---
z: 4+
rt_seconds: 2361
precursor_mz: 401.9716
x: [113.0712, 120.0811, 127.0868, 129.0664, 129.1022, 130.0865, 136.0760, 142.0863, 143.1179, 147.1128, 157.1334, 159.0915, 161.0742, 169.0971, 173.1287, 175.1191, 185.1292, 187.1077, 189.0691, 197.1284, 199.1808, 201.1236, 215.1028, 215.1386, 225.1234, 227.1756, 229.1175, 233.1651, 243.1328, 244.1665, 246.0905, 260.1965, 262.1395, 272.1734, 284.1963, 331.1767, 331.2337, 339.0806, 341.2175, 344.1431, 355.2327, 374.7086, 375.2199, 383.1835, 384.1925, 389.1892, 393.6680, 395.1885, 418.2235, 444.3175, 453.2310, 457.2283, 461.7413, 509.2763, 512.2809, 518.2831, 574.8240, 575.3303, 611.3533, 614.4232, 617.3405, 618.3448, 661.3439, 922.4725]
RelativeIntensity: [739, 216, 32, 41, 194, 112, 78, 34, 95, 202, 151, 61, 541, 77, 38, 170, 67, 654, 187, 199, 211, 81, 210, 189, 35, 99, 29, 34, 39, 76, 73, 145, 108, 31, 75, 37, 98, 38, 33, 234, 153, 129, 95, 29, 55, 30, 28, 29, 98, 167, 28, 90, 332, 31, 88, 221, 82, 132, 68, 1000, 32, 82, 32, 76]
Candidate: DVEIILSSHVHIDK - 99%
Modifications: none; Precursor error: +0.2 ppm; Explained intensity: 34%; Cleavages seen: 12 of 13; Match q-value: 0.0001; Protein: Cytochrome P450 (PSYICH_LOCUS5171, A0A9P0CLY5)
Explained peaks: [(187.1077, "a2"), (461.7413, "y8++"), (344.1431, "b3"), (518.2831, "y9++"), (215.1028, "b2"), (147.1128, "y1"), (129.1022, "y1-H2O"), (374.7086, "y6++"), (130.0865, "y1-NH3"), (262.1395, "y2"), (418.2235, "y7++"), (375.2199, "y3"), (457.2283, "b4"), (512.2809, "y4"), (574.8240, "y10++"), (922.4725, "y8"), (611.3533, "y5"), (509.2763, "y9-H2O++"), (453.2310, "y8-NH3++")]
Likely co-fragmented peptide: GMGILALK [z=2] - b2 189.0691, b3 246.0905, y2 260.1965, y3 331.2337, y4 444.3175, y6 614.4232

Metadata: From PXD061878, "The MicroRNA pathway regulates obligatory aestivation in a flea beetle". The sample was obtained from Psylliodes chrysocephalus. Sample details: material: whole body, adult females (pool of 4). Peptides were generated by digestion with trypsin. The instrument in this experiment was Q Exactive; ions were fragmented by HCD.